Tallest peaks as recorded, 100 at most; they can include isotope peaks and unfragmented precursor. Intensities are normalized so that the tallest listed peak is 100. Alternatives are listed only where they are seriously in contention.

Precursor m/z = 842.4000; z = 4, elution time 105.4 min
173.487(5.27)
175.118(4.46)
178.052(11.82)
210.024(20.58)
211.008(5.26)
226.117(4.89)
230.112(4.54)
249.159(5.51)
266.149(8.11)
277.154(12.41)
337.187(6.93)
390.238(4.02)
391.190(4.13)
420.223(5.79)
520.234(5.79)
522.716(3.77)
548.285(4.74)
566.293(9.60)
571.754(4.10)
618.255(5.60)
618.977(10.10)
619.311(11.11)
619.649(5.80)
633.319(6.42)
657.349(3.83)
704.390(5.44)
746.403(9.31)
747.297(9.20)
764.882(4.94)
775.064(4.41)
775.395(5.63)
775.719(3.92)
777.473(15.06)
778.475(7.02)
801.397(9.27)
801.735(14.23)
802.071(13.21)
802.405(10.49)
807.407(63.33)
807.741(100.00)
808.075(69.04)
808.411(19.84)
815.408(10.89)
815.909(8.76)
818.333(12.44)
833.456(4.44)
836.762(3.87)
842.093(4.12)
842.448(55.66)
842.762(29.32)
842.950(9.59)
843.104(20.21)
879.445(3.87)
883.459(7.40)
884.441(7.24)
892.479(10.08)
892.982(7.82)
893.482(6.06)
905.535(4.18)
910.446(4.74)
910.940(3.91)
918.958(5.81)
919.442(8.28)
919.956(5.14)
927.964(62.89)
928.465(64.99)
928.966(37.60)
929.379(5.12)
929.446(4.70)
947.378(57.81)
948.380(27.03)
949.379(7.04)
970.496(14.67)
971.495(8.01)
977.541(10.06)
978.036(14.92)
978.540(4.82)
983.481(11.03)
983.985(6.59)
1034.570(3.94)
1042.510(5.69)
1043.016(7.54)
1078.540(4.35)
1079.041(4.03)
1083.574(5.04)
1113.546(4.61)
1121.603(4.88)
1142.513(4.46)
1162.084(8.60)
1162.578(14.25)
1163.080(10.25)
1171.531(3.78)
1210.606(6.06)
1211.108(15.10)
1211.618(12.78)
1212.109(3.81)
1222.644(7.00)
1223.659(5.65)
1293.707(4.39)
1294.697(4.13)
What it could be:
1. KC(cam)EAEEAEPPAATQPQTSETQISHLLESER: near certain
Mods: carbamidomethylation on C2
Molecular formula: C139H224N40O55S
Intensity explained: 67%
Bonds covered: 19 of 29
Neutral mass: 3365.571 Da
Assignments:
y_1 175.12
y_3 391.19
y_4 520.23
y_5 633.32
y_6 746.40
y_7 883.46
y_8 970.50
y_9 1083.57
y_13 2+ 764.88
y_14 2+ 815.41
y_15 2+ 879.45
y_16 2+ 927.96
y_16 3+ 618.98
y_18 2+ 1042.51
y_20 2+ 1113.55
y_21 2+ 1162.08
y_21 3+ 775.06
y_22 2+ 1210.61
y_22 3+ 807.41
b_5 618.26
b_6 747.30
b_7 818.33
b_8 947.38
b_9 2+ 522.72
b_21 2+ 1142.51
y_16-H2O 2+ 918.96
y_16-NH3 2+ 919.44
y_17-NH3 2+ 983.48
b_8-H2O 929.38
internal QP 226.12
internal TQ 230.11
internal PPA 266.15
internal PPAA 337.19
internal PPAATQ 566.29
y_16 3+ M+1 619.31
y_16 3+ M+2 619.65
y_21 3+ M+1 775.40
y_22 3+ M+1 807.74
y_22 3+ M+2 808.08
y_22 3+ M+3 808.41
y_14 2+ M+1 815.91
y_16 2+ M+1 928.47
y_16 2+ M+2 928.97
b_8 M+1 948.38
b_8 M+2 949.38
y_8 M+1 971.50
y_17-NH3 2+ M+1 983.99
y_18 2+ M+1 1043.02
y_21 2+ M+1 1162.58
y_21 2+ M+2 1163.08
y_22 2+ M+1 1211.11
y_22 2+ M+2 1211.62

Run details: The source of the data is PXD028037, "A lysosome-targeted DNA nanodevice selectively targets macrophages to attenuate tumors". Taxonomy: Mus musculus. The digestion used trypsin. The measurements used Orbitrap Fusion Lumos as the mass spectrometer and HCD for fragmentation.